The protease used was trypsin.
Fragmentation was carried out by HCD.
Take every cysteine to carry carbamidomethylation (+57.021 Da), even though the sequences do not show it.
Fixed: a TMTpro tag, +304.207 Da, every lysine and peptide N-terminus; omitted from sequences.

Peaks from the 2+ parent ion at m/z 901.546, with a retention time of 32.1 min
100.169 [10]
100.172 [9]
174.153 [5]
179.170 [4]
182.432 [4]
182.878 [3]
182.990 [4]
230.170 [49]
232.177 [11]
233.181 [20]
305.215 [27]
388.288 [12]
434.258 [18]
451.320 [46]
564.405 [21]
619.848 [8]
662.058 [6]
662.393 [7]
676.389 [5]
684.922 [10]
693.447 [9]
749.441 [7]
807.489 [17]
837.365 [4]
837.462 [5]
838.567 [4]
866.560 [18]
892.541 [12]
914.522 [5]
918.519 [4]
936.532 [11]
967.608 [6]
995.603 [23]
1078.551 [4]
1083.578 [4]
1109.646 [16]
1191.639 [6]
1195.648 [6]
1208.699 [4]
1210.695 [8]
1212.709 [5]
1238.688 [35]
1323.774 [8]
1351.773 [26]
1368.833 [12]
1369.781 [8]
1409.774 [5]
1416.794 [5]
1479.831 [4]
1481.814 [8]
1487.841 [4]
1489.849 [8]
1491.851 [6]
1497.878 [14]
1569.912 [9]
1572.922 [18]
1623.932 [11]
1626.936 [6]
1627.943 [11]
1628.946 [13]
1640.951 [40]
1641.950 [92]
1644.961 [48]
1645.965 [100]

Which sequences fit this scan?
EKENELK
Certainty: probable, 90%
Runners-up: EKENEIK - outside chance, 10%
Leucine and isoleucine cannot be told apart here.

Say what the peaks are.
y1 451.32, y2 564.41, y3 693.45, y4 807.49, y5 936.53, y6 1368.83, y6++ 684.92, b1 434.26, b2 866.56, b3 995.60, b4 1109.65, b5 1238.69, b5++ 619.85, b6 1351.77, b6++ 676.39, y5-H2O 918.52, a2 838.57, a3 967.61, a5 1210.70, a6 1323.77, precursor-H2O++ 892.54, intact tag 305.22

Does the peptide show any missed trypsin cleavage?
1 altogether: after K2.

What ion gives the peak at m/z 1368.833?
mz=1368.833; ion=y6; description=the last 6 residues (KENELK), charge 1+

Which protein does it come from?
Kinectin (KTN1, Q86UP2, Homo sapiens), residues 937 to 943 (shared; other genes: 1).

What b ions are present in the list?
b1, b2, b3, b4, b5 and b6.